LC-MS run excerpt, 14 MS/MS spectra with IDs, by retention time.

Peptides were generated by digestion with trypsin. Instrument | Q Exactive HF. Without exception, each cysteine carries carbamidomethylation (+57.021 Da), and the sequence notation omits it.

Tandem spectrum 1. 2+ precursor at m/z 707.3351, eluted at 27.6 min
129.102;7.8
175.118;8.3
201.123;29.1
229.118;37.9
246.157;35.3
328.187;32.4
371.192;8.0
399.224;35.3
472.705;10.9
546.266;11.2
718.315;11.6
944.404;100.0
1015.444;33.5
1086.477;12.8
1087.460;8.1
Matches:
1. DIVAAPEGDGQDAR - very strong
Peak assignments: {"y1": 175.118, "y2": 246.157, "y5": 546.266, "y7": 718.315, "y9": 944.404, "y9++": 472.705, "y10": 1015.444, "y11": 1086.477, "b2": 229.118, "b3": 328.187, "b4": 399.224, "a2": 201.123}

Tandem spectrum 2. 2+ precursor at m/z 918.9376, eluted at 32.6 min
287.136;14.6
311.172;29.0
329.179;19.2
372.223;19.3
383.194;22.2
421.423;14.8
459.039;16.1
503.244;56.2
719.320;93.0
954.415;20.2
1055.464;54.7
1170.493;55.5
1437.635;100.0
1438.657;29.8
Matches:
1. LTNAPGIDTGGSYSPDGSK - strong
Peak assignments: {"y5": 503.244, "y10": 954.415, "y11": 1055.464, "y12": 1170.493, "y15": 1437.635, "y15++": 719.320, "b3": 329.179, "b3-H2O": 311.172, "b4-NH3": 383.194, "TNA internal": 287.136}

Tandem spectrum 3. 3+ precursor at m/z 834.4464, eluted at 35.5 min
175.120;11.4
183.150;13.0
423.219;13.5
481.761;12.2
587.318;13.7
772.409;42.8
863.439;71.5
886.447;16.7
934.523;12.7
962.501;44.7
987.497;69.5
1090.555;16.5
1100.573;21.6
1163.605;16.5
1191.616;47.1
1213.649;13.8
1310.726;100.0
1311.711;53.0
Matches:
1. RTAAYAGTAVQTPILTNGQVQNAR - strong
Peak assignments: {"y1": 175.120, "y5": 587.318, "y7": 772.409, "y8": 886.447, "y9": 987.497, "y10": 1100.573, "y11": 1213.649, "y12": 1310.726, "b9": 863.439, "b10": 962.501, "b10++": 481.761, "b11": 1090.555, "b12": 1191.616, "b9-H2O++": 423.219}

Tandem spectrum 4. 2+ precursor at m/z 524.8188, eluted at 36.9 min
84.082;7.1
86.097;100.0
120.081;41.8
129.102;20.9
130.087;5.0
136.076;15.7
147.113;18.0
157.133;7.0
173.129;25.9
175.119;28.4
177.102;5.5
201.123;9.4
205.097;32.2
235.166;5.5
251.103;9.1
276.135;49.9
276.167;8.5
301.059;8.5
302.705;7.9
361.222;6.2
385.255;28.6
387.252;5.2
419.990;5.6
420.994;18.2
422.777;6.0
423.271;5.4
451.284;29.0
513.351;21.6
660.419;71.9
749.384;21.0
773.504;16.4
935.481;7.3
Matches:
1. FGAIFKPIR - very strong
Peak assignments: {"y1": 175.119, "y3": 385.255, "y4": 513.351, "y5": 660.419, "y6": 773.504, "y6++": 387.252, "y7++": 422.777, "y8++": 451.284, "b2": 205.097, "b3": 276.135, "a2": 177.102, "immonium K-NH3": 84.082, "immonium L/I": 86.097, "immonium F": 120.081}

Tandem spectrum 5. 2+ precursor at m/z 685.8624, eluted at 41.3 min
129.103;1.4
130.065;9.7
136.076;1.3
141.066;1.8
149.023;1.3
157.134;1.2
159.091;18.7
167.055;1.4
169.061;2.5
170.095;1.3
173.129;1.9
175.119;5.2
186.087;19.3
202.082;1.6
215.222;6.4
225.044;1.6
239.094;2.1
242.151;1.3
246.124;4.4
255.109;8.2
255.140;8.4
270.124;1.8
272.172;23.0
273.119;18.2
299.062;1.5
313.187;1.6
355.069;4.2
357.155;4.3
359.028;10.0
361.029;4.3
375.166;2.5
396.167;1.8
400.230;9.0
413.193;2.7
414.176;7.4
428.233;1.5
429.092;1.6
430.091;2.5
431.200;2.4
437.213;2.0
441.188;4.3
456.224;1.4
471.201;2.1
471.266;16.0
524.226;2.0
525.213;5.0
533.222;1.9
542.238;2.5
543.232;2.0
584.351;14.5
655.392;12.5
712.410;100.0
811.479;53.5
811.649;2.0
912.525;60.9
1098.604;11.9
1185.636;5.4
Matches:
1. ANSWTVGAIAQPR - very strong
Peak assignments: {"y1": 175.119, "y2": 272.172, "y3": 400.230, "y4": 471.266, "y5": 584.351, "y6": 655.392, "y7": 712.410, "y8": 811.479, "y9": 912.525, "y10": 1098.604, "y11": 1185.636, "b2": 186.087, "b3": 273.119, "b2-NH3": 169.061, "b3-H2O": 255.109, "b4-H2O": 441.188, "b5-H2O": 542.238, "NS internal": 202.082, "GAI internal": 242.151, "IAQ internal": 313.187, "SWT-H2O internal": 357.155, "SWT internal": 375.166, "immonium W": 159.091}

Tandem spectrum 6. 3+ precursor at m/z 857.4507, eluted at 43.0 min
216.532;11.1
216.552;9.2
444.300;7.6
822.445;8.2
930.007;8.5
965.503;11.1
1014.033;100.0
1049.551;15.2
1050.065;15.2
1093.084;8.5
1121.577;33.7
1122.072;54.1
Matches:
1. VTQGSAPATNPFVLAPNTSGTDIRR - strong
Peak assignments: {"y3": 444.300, "y15++": 822.445, "y18++": 965.503, "y19++": 1014.033, "y20++": 1049.551, "y21++": 1093.084, "y22++": 1121.577, "y22++ 13C": 1122.072}

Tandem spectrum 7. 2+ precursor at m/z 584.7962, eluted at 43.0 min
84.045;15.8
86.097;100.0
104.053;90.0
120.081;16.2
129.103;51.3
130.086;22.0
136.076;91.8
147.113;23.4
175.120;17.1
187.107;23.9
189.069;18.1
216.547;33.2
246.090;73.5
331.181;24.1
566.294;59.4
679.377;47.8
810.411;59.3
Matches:
1. MGGLMLGYAQK - very strong
Peak assignments: {"y1": 147.113, "y5": 566.294, "y6": 679.377, "y7": 810.411, "b2": 189.069, "b3": 246.090, "y1-H2O": 129.103, "y1-NH3": 130.086, "immonium Q-NH3": 84.045, "immonium L/I": 86.097, "immonium M": 104.053, "immonium Y": 136.076}

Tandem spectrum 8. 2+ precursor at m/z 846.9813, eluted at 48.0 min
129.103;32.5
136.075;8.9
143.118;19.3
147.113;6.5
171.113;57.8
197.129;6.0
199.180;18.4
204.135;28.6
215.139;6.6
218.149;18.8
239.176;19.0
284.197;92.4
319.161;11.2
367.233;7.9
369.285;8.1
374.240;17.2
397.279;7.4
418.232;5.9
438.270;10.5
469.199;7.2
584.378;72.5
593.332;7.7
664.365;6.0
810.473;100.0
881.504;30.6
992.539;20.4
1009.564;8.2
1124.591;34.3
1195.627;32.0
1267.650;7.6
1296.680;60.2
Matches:
1. AVLITADQAPEPLGVAK - very strong
Peak assignments: {"y1": 147.113, "y2": 218.149, "y4": 374.240, "y6": 584.378, "y8": 810.473, "y9": 881.504, "y10": 1009.564, "y11": 1124.591, "y12": 1195.627, "y13": 1296.680, "b2": 171.113, "b3": 284.197, "b4": 397.279, "y1-H2O": 129.103, "y10-NH3": 992.539, "a2": 143.118, "a4": 369.285, "IT-H2O internal": 197.129, "IT internal": 215.139, "PLGV internal": 367.233, "PLGVA internal": 438.270, "PEPLGV internal": 593.332}

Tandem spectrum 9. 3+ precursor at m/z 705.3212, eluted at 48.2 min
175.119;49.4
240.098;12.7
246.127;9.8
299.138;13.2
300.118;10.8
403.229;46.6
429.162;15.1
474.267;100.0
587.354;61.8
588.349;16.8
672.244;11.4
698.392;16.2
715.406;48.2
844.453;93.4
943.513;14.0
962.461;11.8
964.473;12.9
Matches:
1. YYQGCAPSDEVEQLAIDR - strong
Peak assignments: {"y1": 175.119, "y3": 403.229, "y4": 474.267, "y5": 587.354, "y6": 715.406, "y7": 844.453, "y8": 943.513, "b5": 672.244, "a2": 299.138, "PSD internal": 300.118, "PSDE internal": 429.162}

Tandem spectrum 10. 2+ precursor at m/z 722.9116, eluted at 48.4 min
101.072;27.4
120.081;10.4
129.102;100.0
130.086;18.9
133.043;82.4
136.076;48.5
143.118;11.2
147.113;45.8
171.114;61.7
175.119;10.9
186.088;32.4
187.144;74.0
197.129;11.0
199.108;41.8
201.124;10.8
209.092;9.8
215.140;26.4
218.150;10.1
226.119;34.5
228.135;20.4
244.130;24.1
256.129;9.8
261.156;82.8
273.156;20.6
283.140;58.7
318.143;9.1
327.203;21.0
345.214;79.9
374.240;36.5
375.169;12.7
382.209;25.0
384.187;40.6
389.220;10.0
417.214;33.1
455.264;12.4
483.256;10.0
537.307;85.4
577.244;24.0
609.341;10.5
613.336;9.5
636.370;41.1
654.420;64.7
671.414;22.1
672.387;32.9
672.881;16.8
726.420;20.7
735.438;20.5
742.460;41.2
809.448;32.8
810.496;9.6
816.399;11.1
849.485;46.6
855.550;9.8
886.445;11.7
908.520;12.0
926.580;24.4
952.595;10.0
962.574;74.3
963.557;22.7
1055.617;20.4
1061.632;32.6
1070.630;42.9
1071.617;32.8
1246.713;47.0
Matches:
1. TPGQVLNVVYLNK - very strong
Peak assignments: {"y1": 147.113, "y2": 261.156, "y3": 374.240, "y4": 537.307, "y5": 636.370, "y6": 735.438, "y7": 849.485, "y8": 962.574, "y9": 1061.632, "y11": 1246.713, "y12++": 672.387, "b2": 199.108, "b3": 256.129, "b4": 384.187, "b5": 483.256, "b8": 809.448, "b9": 908.520, "y1-H2O": 129.102, "y1-NH3": 130.086, "y2-NH3": 244.130, "a2": 171.114, "a3": 228.135, "a5": 455.264, "GQ internal": 186.088, "PGQ internal": 283.140, "VLN internal": 327.203, "PGQV internal": 382.209, "immonium Q": 101.072, "immonium Y": 136.076}

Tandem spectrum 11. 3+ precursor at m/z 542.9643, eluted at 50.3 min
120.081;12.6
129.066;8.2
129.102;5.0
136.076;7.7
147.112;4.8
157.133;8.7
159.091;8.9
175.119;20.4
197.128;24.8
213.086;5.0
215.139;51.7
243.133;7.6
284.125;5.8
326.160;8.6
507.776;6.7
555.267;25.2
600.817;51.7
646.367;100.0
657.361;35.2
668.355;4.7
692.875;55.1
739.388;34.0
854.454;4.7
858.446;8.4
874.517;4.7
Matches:
1. EIALWRPDPQFVR - very strong
Peak assignments: {"y1": 175.119, "y5": 646.367, "y7": 858.446, "y8++": 507.776, "y9++": 600.817, "y10++": 657.361, "y11++": 692.875, "b2": 243.133, "a2": 215.139, "PD internal": 213.086, "WRPD internal": 555.267, "immonium F": 120.081, "immonium W": 159.091}

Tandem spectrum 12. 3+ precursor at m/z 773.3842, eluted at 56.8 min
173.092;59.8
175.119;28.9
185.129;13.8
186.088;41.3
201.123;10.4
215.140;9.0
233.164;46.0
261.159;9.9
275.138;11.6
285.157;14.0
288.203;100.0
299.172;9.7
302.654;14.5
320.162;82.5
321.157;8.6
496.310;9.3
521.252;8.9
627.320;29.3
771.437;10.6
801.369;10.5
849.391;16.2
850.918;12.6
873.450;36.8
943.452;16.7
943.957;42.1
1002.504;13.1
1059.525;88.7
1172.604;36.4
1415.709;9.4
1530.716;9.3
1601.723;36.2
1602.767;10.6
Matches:
1. TAFIGQVADDQLGEVFSHDIR - very strong
Peak assignments: {"y1": 175.119, "y2": 288.203, "y5": 627.320, "y7": 873.450, "y8": 1002.504, "y9": 1059.525, "y10": 1172.604, "y12": 1415.709, "y13": 1530.716, "y15++": 850.918, "y17++": 943.452, "b2": 173.092, "b3": 320.162, "y9-H2O++": 521.252, "GQ internal": 186.088, "FI-CO internal": 233.164, "FI internal": 261.159, "GQV internal": 285.157, "IGQ internal": 299.172}

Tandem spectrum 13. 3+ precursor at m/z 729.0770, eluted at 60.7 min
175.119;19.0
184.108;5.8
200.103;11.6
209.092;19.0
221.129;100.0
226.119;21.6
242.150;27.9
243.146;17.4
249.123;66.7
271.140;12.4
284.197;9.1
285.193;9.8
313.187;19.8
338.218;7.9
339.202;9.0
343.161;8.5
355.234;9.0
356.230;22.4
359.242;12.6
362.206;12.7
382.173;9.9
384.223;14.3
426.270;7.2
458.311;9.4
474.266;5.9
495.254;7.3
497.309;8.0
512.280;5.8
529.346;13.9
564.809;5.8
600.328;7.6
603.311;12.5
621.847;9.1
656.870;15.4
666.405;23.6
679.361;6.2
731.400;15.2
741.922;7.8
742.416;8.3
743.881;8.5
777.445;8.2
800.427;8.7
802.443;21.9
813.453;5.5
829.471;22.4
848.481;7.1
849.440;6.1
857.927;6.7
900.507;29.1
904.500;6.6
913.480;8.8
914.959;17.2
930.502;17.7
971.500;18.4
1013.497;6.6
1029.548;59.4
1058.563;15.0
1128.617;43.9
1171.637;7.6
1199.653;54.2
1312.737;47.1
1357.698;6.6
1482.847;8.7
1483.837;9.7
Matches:
1. TFLQAAAGILAVEAYHAAIVR - very strong
Peak assignments: {"y1": 175.119, "y4": 458.311, "y5": 529.346, "y6": 666.405, "y7": 829.471, "y8": 900.507, "y9": 1029.548, "y10": 1128.617, "y10++": 564.809, "y11": 1199.653, "y11++": 600.328, "y12": 1312.737, "y12++": 656.870, "y14": 1482.847, "y14++": 741.922, "y15++": 777.445, "y17++": 848.481, "b2": 249.123, "b3": 362.206, "a2": 221.129, "QA internal": 200.103, "LQ internal": 242.150, "QAA internal": 271.140, "GIL internal": 284.197, "LQA internal": 313.187, "AGIL internal": 355.234, "LQAA internal": 384.223}
Looks chimeric with: NKLNDLEDALQQAKEDLAR (3+, m/z 728.71): b2 243.146, b3 356.230, y3 359.242, y4 474.266, y5 603.311, y6 731.400, y7 802.443, y8 930.502, b9 1013.497, y9 1058.563, y10 1171.637

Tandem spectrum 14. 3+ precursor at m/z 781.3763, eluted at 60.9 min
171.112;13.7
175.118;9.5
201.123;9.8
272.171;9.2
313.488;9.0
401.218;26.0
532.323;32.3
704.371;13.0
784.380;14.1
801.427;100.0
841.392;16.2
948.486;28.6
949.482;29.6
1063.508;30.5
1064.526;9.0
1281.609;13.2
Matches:
1. AVTSVDGMTAQAFDFPGDFLPR - strong
Peak assignments: {"y1": 175.118, "y2": 272.171, "y4": 532.323, "y6": 704.371, "y7": 801.427, "y7++": 401.218, "y8": 948.486, "y9": 1063.508, "y11": 1281.609, "b2": 171.112, "VT internal": 201.123, "y8 13C": 949.482}